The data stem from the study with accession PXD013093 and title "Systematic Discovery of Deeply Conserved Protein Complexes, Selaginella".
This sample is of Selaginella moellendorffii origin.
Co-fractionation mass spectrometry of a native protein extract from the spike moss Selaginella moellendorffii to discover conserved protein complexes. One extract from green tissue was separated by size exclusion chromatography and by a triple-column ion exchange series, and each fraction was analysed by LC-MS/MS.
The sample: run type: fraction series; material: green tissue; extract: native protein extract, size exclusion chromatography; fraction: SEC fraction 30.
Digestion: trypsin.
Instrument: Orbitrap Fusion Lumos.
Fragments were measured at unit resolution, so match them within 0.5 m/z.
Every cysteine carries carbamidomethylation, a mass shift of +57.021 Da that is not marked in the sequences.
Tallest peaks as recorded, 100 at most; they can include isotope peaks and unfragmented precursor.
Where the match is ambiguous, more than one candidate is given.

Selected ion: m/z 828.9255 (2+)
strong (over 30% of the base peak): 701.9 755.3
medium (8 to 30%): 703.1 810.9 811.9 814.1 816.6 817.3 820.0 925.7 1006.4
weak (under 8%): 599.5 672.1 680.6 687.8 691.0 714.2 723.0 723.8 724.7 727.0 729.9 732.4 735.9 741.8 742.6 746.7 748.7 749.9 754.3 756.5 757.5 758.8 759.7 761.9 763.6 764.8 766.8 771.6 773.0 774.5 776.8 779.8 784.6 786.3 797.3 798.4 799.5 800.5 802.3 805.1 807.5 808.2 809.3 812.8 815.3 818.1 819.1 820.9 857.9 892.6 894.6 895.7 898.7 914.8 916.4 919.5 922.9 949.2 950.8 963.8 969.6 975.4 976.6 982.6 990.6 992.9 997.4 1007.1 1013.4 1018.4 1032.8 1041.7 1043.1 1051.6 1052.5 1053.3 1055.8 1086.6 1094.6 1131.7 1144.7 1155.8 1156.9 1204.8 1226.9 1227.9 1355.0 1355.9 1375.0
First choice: LVAFANFSEEFVAGR
How sure: likely, 75%
Fragment matches: precursor-H2O²⁺ (820.0) | y7 (807.5)